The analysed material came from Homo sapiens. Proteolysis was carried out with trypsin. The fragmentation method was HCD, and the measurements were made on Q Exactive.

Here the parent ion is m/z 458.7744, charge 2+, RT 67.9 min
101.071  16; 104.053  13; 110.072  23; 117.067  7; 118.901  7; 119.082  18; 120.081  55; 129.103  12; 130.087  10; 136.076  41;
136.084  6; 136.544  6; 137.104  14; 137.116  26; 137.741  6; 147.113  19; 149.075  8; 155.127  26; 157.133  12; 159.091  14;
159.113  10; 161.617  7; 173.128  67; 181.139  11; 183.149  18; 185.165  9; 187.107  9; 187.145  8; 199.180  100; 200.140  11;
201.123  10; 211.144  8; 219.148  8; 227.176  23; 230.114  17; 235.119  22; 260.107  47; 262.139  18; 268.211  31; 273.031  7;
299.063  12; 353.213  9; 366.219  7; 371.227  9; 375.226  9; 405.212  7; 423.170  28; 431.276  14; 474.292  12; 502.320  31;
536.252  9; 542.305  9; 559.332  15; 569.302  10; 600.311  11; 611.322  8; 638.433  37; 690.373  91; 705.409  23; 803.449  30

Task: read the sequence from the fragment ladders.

The uncharged mass of the precursor at m/z 458.7744 (2+) is 915.534 Da.

y series, C-terminal end first, starting from the mass of water plus a proton (19.018):
y1 155.127: +136.109 = K(+8.01)
y2 268.211: +113.084 = L/I
y3 431.276: +163.065 = Y
y4 559.332: +128.056 = Q
y5 690.373: +131.041 = M
y6 803.449: +113.076 = L/I
MH+ exceeds the last y ion by 113.09, corresponding to L/I

The peptide that matches is LIMQYLK(+8.01), with a calculated mass of 915.534 Da. The ladders do not distinguish L from I.

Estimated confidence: very strong, 99%
Matched peaks:
| m/z | ion |
|---|---|
| 199.18 | a2 |
| 690.37 | y5 |
| 136.08 | Imm-Y |
| 268.21 | y2 |
| 803.45 | y6 |
| 423.17 | internal-MQY |
| 137.12 | y1-H2O |
| 155.13 | y1 |
| 227.18 | b2 |
| 101.07 | Imm-Q |
| 559.33 | y4 |
| 431.28 | y3 |
| 104.05 | Imm-M |
| 536.25 | internal-IMQY |
| 542.31 | y4-NH3 |
| 405.21 | internal-QYL |